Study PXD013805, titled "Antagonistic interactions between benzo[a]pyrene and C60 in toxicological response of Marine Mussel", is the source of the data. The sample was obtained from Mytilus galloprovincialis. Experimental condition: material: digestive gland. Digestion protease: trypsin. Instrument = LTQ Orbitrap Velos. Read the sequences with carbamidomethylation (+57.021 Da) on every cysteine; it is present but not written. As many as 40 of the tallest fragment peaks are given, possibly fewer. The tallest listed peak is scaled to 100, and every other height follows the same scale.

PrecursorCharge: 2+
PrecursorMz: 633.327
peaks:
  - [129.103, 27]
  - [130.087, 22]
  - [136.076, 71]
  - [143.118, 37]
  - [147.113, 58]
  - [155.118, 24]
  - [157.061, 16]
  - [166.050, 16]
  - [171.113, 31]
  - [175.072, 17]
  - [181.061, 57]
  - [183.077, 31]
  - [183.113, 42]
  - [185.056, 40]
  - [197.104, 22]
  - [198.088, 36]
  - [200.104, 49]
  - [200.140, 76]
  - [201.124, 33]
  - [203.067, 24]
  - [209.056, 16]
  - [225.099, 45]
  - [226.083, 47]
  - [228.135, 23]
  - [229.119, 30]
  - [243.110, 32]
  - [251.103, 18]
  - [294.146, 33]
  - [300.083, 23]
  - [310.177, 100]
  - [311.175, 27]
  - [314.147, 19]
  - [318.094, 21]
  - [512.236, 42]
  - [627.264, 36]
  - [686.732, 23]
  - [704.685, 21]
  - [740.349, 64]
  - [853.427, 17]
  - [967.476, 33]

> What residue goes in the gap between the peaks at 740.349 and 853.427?
The separation is 113.078, consistent with leucine or isoleucine (L/I) at residue mass 113.084.

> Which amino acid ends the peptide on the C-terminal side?
Lysine, symbol K.

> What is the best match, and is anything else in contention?
VAQNILDSDYK, 99%

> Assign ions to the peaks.
310.177 y_2 | 136.076 Imm-Y | 740.349 y_6 | 147.113 y_1 | 512.236 y_4 | 143.118 a_2 | 627.264 y_5 | 967.476 y_8 | 171.113 b_2 | 129.103 y_1-H2O | 300.083 internal-DSD-H2O | 130.087 y_1-NH3 | 318.094 internal-DSD | 314.147 internal-AQN | 853.427 y_7

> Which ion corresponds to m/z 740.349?
The peak at m/z 740.349 is y_6: the last 6 residues (LDSDYK), charge 1+.

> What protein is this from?
ATP synthase subunit gamma (MGAL_10B006323, A0A8B6FRX0), residues 165 to 175; it is shared, with other genes numbering 2.

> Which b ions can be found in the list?
b2.